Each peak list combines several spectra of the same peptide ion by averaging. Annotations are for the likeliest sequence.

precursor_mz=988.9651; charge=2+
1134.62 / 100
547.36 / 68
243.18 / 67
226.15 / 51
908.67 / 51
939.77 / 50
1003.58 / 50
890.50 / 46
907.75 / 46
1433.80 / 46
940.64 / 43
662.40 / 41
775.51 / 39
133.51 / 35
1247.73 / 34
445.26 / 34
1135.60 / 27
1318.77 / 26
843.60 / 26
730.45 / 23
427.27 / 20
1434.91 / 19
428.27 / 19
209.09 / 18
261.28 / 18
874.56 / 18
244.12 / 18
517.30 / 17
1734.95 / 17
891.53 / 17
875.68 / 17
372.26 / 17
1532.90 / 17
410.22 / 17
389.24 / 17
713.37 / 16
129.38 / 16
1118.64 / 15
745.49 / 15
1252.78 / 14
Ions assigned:
- 261.28: y2
- 389.24: y3
- 547.36: y5
- 662.40: y6
- 775.51: y7
- 890.50: y8
- 1003.58: y9
- 1134.62: y10
- 1247.73: y11
- 1318.77: y12
- 1433.80: y13
- 1532.90: y14
- 1734.95: y16
- 243.18: b2
- 445.26: b4
- 730.45: b7
- 843.60: b8
- 372.26: y3-NH3
- 226.15: b2-NH3
- 427.27: b4-H2O
- 713.37: b7-NH3
- 891.53: y8 isotope
- 1135.60: y10 isotope
- 1434.91: y13 isotope
Proposed peptides:
1. NQSDVDAIMLDIDGTQNK	near certain, 99%
PTMs: none
Calculated monoisotopic mass: 1975.9157 Da
Cleavages seen: 13 of 17
Order taken from the database: N1-Q2, S3-D4, G14-T15, N17-K18

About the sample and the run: Source organism: Zea mays. Spectra were acquired by HCD fragmentation. Fragment masses are of low resolution, good to about 0.5 m/z.